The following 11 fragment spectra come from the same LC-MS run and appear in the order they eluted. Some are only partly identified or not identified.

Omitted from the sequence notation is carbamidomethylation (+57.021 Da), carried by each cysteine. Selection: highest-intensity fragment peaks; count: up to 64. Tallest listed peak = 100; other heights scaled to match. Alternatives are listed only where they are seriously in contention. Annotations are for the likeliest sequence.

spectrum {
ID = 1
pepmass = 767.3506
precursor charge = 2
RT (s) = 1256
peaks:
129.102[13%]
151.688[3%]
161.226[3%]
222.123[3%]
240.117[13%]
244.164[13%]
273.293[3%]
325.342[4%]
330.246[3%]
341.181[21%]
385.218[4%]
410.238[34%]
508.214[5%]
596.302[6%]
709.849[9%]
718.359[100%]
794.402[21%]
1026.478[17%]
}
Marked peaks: 244.164 is y2, 508.214 is y4, 385.218 is b3, 1026.478 is b9, 129.102 is y1-H2O, 410.238 is y4-H3PO4, 596.302 is y6-H3PO4, 794.402 is y8-H3PO4, 718.359 is p-H3PO4^2
Putative peptide: KQQQEPTGEPS(+79.97)PK 0.90
Residues the ladder does not order: K1-Q3, Q4-E9, P10-S11, P12-K13

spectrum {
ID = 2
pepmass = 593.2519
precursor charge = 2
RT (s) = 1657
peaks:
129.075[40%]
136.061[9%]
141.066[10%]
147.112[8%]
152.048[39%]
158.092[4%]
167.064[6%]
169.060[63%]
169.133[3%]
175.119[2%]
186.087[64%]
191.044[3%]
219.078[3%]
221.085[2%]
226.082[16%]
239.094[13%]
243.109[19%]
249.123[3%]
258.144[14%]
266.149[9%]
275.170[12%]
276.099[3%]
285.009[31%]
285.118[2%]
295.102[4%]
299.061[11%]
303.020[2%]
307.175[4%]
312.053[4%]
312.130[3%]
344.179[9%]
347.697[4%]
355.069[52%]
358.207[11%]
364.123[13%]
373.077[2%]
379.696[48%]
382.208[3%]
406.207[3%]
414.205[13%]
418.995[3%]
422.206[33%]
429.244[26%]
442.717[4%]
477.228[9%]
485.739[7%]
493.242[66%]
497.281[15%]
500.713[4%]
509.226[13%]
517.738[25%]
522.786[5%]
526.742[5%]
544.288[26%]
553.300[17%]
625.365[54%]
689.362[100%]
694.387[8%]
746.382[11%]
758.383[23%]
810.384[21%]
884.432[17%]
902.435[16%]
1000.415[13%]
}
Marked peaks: 147.112 is y1, 275.170 is y2, 422.206 is y3, 493.242 is y4, 689.362 is y6, 1000.415 is y9, 500.713 is y9^2, 186.087 is b2, 243.109 is b3, 258.144 is y2-NH3, 358.207 is y3-CH4SO, 429.244 is y4-CH4SO, 625.365 is y6-CH4SO, 758.383 is y7-H3PO4, 379.696 is y7-H3PO4^2, 902.435 is y9-H3PO4, 169.060 is b2-NH3, 226.082 is b3-NH3, 312.130 is b4-H2O, 158.092 is a2, 219.078 is internal-AM(+15.99), 276.099 is internal-M(+15.99)Q, 364.123 is internal-S(+79.97)PV
Putative peptide: GQGSS(+79.97)PVAM(+15.99)QK 0.98
Residues the ladder does not order: G1-Q2, S4-S5, P6-V7

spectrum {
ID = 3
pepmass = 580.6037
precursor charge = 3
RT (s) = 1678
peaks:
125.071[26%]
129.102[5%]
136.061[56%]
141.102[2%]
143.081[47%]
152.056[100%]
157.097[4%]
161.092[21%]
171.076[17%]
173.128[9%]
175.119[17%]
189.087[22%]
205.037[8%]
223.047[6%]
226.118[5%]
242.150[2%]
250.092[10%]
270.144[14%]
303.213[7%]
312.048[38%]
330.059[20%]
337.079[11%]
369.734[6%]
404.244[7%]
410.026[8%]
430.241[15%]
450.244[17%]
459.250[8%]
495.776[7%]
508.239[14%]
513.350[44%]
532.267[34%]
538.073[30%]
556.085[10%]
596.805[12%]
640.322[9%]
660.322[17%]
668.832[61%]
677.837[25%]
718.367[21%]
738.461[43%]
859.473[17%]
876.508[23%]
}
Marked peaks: 175.119 is y1, 303.213 is y2, 513.350 is y4, 738.461 is y6, 369.734 is y6^2, 189.087 is b2, 404.244 is y7-H3PO4^2, 677.837 is y13-H3PO4^2, 171.076 is b2-H2O, 270.144 is b3-H2O, 161.092 is a2
Putative peptide: STVGSSDNSS(+79.97)PQPLKR 0.80

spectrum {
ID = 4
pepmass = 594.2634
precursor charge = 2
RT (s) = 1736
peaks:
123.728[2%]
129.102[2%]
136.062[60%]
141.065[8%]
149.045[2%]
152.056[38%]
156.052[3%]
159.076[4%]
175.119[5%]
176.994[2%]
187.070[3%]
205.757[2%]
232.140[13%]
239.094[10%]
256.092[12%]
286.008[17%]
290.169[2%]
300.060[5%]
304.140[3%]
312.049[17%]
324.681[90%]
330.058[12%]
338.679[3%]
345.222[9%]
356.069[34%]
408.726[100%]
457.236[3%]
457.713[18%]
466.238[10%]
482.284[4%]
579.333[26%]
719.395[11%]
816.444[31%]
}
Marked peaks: 175.119 is y1, 232.140 is y2, 345.222 is y3, 482.284 is y4, 579.333 is y5, 290.169 is y5^2, 457.713 is y8^2, 159.076 is b2, 324.681 is y6-H3PO4^2, 719.395 is y7-H3PO4, 816.444 is y8-H3PO4, 408.726 is y8-H3PO4^2, 466.238 is y9-H3PO4^2, 141.065 is b2-H2O, 256.092 is b3-H2O
Putative peptide: ASDPAS(+79.97)PHIGR 0.99
Residues the ladder does not order: A1-S2, P4-S6

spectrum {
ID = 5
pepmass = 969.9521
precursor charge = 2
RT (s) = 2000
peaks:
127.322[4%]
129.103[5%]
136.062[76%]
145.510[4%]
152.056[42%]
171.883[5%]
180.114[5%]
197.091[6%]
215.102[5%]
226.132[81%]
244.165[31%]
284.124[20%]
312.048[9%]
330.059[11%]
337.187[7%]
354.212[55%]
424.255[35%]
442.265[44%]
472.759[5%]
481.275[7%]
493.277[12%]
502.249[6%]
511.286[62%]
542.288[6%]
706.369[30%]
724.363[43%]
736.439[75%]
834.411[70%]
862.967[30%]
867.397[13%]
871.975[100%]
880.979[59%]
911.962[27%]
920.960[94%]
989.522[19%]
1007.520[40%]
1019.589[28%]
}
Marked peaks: 244.165 is y2, 442.265 is y4, 834.411 is y7, 215.102 is b2, 129.103 is y1-H2O, 424.255 is y4-H2O, 511.286 is y5-H3PO4, 736.439 is y7-H3PO4, 502.249 is y9-NH3^2, 1019.589 is y10-H3PO4, 197.091 is b2-H2O, 284.124 is b3-H2O, 724.363 is b7-H3PO4, 1007.520 is b10-H3PO4, 920.960 is p-H3PO4^2, 354.212 is internal-PQK
Putative peptide: (+42.01)-ATSPQKS(+79.97)PSVPKS(+79.97)PTPK 0.85
Residues the ladder does not order: A1-T2, S3-V10, P11-S13, P14-T15, P16-K17

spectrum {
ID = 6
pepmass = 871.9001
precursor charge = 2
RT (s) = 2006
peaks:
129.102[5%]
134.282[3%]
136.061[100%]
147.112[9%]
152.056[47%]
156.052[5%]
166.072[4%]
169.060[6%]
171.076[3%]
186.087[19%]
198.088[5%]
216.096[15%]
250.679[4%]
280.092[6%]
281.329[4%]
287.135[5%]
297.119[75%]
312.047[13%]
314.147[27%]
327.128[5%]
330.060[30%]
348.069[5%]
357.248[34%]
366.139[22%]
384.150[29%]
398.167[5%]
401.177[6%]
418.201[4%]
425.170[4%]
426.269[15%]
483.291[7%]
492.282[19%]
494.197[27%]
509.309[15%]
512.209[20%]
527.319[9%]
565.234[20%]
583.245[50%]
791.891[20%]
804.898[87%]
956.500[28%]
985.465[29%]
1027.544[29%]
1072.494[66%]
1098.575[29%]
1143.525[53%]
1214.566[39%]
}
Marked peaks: 147.112 is y1, 357.248 is y3, 985.465 is y9, 1072.494 is y10, 1143.525 is y11, 1214.566 is y12, 186.087 is b2, 314.147 is b3, 401.177 is b4, 129.102 is y1-H2O, 426.269 is y4-H3PO4, 527.319 is y5-H3PO4, 169.060 is b2-NH3, 297.119 is b3-NH3, 384.150 is b4-NH3, 512.209 is b5-NH3, 583.245 is b6-NH3, 198.088 is internal-QS-H2O, 216.096 is internal-QS, 287.135 is internal-SQA
Putative peptide: QGQSQAASSSSVTS(+79.97)PIK 0.95
Residues the ladder does not order: Q1-G2, S9-S14, P15-I16

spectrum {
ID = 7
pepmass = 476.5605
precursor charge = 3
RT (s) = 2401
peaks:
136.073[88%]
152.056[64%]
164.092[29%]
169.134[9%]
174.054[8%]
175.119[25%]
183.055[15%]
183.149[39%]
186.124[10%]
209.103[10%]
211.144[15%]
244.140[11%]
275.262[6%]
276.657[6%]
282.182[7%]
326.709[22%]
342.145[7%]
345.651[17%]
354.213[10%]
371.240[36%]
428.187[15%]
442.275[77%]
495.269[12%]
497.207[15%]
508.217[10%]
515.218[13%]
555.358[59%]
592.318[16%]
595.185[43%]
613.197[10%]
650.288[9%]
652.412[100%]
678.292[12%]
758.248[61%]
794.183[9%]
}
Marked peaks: 175.119 is y1, 371.240 is y3, 186.124 is y3^2, 442.275 is y4, 555.358 is y5, 652.412 is y6, 326.709 is y6^2, 244.140 is b2, 613.197 is b5, 354.213 is y3-NH3, 428.187 is b4-H3PO4, 515.218 is b5-H3PO4, 595.185 is b5-H2O, 758.248 is b6-H2O, 183.149 is internal-PL-CO, 211.144 is internal-PL, 282.182 is internal-PLA, 136.073 is imm(Y)
Putative peptide: RSS(+79.97)DSYPLAPVR 0.80; RS(+79.97)SDSYPLAPVR 0.20
Too few site-determining ions to place the modification firmly.

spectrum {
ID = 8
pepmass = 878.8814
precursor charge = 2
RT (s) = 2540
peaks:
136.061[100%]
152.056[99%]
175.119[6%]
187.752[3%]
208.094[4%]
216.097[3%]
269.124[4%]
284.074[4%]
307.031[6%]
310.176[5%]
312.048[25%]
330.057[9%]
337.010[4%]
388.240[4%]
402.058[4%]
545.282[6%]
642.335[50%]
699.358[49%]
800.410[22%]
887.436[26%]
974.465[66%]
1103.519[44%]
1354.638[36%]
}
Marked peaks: 175.119 is y1, 545.282 is y4, 642.335 is y5, 699.358 is y6, 800.410 is y7, 887.436 is y8, 974.465 is y9, 1103.519 is y10, 269.124 is b3-H2O, 216.097 is internal-SQ
Putative peptide: ASQS(+79.97)SLESSTGPPCIR 0.50; ASQSS(+79.97)LESSTGPPCIR 0.25; AS(+79.97)QSSLESSTGPPCIR 0.20
Too few site-determining ions to place the modification firmly.

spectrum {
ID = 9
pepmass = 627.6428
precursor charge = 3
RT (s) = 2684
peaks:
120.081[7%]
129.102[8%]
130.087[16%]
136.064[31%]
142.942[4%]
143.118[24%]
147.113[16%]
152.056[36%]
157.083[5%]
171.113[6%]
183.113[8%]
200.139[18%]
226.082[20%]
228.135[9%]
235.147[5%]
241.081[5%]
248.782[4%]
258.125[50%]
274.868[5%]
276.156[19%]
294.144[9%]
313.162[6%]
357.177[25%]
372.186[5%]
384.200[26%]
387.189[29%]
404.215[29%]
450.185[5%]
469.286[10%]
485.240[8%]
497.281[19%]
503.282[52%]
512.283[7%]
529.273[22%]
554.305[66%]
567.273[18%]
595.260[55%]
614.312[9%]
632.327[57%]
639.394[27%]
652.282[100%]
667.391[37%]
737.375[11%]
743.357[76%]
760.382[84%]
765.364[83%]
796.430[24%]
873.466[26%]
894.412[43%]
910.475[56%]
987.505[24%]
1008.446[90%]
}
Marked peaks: 147.113 is y1, 276.156 is y2, 404.215 is y3, 503.282 is y4, 632.327 is y5, 760.382 is y6, 873.466 is y7, 987.505 is y8, 595.260 is b5, 652.282 is b6, 765.364 is b7, 894.412 is b8, 1008.446 is b9, 129.102 is y1-H2O, 130.087 is y1-NH3, 387.189 is y3-NH3, 614.312 is y5-H2O, 743.357 is y6-NH3, 372.186 is y6-NH3^2, 313.162 is b3-H3PO4, 157.083 is b3-H3PO4^2, 384.200 is b4-H3PO4, 497.281 is b5-H3PO4, 554.305 is b6-H3PO4, 667.391 is b7-H3PO4, 796.430 is b8-H3PO4, 910.475 is b9-H3PO4, 512.283 is b10-H3PO4^2, 737.375 is a7, 143.118 is internal-IG-CO, 171.113 is internal-IG, 200.139 is internal-NI-CO, 228.135 is internal-NI, 357.177 is internal-IEN
Putative peptide: RSS(+79.97)AIGIENIQEVQEK 0.60; RS(+79.97)SAIGIENIQEVQEK 0.40
Too few site-determining ions to place the modification firmly.

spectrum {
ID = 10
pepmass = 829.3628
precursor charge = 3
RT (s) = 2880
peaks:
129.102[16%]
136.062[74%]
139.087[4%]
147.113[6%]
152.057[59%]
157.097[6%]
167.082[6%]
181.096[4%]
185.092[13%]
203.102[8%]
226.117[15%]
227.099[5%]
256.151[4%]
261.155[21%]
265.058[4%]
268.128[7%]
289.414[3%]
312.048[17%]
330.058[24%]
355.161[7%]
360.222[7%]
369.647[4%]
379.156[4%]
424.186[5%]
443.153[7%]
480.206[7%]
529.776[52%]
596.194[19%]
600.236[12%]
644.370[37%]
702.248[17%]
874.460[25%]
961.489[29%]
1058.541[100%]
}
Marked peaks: 147.113 is y1, 261.155 is y2, 360.222 is y3, 644.370 is y6, 874.460 is y8, 961.489 is y9, 1058.541 is y10, 529.776 is y10^2, 203.102 is b2, 596.194 is b5, 129.102 is y1-H2O, 185.092 is b2-H2O, 226.117 is internal-PQ, 265.058 is internal-S(+79.97)P, 355.161 is internal-EPQ
Putative peptide: TTS(+79.97)PEPQES(+79.97)PTLPSTEGQVVNK 0.55; TT(+79.97)SPEPQES(+79.97)PTLPSTEGQVVNK 0.15; T(+79.97)TSPEPQES(+79.97)PTLPSTEGQVVNK 0.10
Too few site-determining ions to place the modification firmly.

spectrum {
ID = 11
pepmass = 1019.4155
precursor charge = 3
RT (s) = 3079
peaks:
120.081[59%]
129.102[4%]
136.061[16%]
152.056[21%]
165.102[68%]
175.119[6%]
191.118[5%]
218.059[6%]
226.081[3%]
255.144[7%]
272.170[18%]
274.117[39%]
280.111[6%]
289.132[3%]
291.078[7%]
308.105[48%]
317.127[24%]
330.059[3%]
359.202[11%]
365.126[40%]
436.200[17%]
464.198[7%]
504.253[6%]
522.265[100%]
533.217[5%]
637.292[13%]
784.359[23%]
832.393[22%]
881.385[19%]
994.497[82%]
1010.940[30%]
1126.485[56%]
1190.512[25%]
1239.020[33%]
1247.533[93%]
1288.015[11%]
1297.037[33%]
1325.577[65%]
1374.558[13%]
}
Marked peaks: 175.119 is y1, 272.170 is y2, 359.202 is y3, 522.265 is y4, 637.292 is y5, 784.359 is y6, 994.497 is y8, 881.385 is y14^2, 308.105 is b2, 365.126 is b3, 464.198 is b4, 255.144 is y2-NH3, 504.253 is y4-H2O, 832.393 is y14-H3PO4^2, 1126.485 is y19-H3PO4^2, 1288.015 is y21-H2O^2, 280.111 is a2, 436.200 is a4, 218.059 is internal-CG, 317.127 is internal-CGV, 120.081 is imm(F)
Putative peptide: FCGVNETENEDNTNRDS(+79.97)PIFDYSPR 0.85; FCGVNETENEDNT(+79.97)NRDSPIFDYSPR 0.10
Too few site-determining ions to place the modification firmly.
Residues the ladder does not order: F1-C2, N5-D11, N12-S17, P18-I19

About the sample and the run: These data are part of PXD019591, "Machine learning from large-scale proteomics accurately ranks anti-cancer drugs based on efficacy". Sample origin: Homo sapiens. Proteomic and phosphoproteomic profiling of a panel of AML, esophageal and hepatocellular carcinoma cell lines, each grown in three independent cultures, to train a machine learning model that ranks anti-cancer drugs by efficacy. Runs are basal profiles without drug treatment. Experimental condition: material: cancer cell line. Proteolytic enzyme: trypsin. The instrument used was Q Exactive Plus.